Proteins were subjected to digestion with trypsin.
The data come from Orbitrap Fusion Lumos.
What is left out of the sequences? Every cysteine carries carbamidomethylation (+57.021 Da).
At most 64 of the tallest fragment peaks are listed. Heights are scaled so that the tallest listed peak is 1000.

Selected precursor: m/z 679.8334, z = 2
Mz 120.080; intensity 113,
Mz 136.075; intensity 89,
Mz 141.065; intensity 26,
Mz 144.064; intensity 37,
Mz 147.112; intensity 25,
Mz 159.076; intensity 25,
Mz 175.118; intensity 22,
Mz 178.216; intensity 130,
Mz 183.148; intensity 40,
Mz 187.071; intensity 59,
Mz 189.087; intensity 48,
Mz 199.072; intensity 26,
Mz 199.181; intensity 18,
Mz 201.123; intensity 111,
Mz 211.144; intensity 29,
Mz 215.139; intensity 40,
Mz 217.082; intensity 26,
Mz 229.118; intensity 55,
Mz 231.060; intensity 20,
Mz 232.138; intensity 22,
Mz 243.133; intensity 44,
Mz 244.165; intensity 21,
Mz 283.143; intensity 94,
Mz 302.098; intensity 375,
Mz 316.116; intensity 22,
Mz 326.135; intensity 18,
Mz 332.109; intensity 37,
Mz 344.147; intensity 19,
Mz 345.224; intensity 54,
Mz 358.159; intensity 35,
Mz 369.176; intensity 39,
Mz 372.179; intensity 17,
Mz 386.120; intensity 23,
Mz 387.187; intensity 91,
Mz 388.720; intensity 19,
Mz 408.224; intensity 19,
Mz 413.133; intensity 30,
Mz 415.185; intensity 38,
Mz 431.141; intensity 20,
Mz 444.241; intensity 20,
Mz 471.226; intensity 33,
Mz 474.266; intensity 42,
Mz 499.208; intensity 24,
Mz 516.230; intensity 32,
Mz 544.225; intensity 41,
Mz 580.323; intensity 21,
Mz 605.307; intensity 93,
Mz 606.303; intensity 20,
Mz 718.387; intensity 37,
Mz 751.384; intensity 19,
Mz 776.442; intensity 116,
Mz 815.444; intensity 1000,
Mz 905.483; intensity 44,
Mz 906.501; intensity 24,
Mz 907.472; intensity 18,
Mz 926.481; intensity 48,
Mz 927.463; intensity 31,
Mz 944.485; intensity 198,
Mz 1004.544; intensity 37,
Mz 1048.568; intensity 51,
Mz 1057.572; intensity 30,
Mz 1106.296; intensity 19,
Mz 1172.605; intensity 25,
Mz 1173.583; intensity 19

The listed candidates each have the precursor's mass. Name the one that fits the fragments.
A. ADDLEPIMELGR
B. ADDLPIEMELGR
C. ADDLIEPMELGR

The answer is ADDLEPIMELGR, option A.

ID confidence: secure
Fragment ions:
| m/z | ion |
|---|---|
| 815.444 | y(7) |
| 302.098 | b(3) |
| 944.485 | y(8) |
| 201.123 | int(DL-CO) |
| 605.307 | y(5) |
| 387.187 | a(4) |
| 187.071 | b(2) |
| 229.118 | int(DL) |
| 345.224 | y(3) |
| 926.481 | y(8)-H2O |
| 243.133 | int(LE) |
| 474.266 | y(4) |
| 544.225 | b(5) |
| 183.148 | int(PI-CO) |
| 215.139 | int(LE-CO) |
| 415.185 | b(4) |
| 718.387 | y(6) |
| 358.159 | int(DLE) |
| 471.226 | int(EPIM) |
| 516.230 | a(5) |
| 927.463 | y(8)-NH3 |
| 1057.572 | y(9) |
| 211.144 | int(PI) |
| 1172.605 | y(10) |
| 159.076 | a(2) |
| 175.118 | y(1) |
| 232.138 | y(2) |
| 231.060 | int(DD) |
| 408.224 | y(7)²⁺ |
| 344.147 | int(DDL) |